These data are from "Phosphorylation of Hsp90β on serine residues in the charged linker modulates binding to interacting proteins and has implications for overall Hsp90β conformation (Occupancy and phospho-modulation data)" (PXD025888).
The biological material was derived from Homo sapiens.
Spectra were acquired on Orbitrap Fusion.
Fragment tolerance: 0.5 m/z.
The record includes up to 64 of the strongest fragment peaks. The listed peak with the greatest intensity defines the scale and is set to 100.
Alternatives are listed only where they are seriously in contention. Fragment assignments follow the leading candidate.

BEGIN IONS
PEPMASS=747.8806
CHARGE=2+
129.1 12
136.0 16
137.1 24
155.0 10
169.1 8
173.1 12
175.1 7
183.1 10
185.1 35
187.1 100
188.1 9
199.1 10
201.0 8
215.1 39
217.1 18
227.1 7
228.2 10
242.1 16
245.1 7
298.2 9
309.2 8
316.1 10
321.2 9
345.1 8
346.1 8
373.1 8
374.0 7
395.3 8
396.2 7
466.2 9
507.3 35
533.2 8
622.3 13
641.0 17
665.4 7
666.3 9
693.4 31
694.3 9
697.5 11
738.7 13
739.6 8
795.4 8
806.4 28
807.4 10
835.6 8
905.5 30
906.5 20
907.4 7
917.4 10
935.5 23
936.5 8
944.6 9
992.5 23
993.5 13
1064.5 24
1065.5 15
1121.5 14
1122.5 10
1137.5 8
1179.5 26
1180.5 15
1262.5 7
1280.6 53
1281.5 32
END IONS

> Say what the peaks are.
185.1 is y1, 321.2 is y2, 507.3 is y3, 622.3 is y4, 693.4 is y5, 806.4 is y6, 935.5 is y7, 1064.5 is y8, 533.2 is y8++, 1179.5 is y9, 1280.6 is y10, 641.0 is y10++, 697.5 is y11++, 215.1 is b2, 316.1 is b3, 917.4 is y7-H2O, 1262.5 is y10-H2O, 298.2 is b3-H2O, 187.1 is a2, 738.7 is p-H2O++, 694.3 is y5 isotope, 807.4 is y6 isotope, 936.5 is y7 isotope, 1065.5 is y8 isotope, 1180.5 is y9 isotope, 1281.5 is y10 isotope

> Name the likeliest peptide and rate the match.
TLTDEELADWK[Label:13C(6)15N(2)]R[Label:13C(6)15N(4)]
Estimated confidence: 99%

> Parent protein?
Signal transducer and activator of transcription 3 (STAT3, P40763), residues 234 to 245.

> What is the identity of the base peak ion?
The peak at m/z 187.1 is assigned to a2, which represents the first 2 residues (TL), charge 1+, minus CO.

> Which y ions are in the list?
y1, y2, y3, y4, y5, y6, y7, y8, y9, y10 and y11.

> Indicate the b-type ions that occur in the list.
b2 and b3.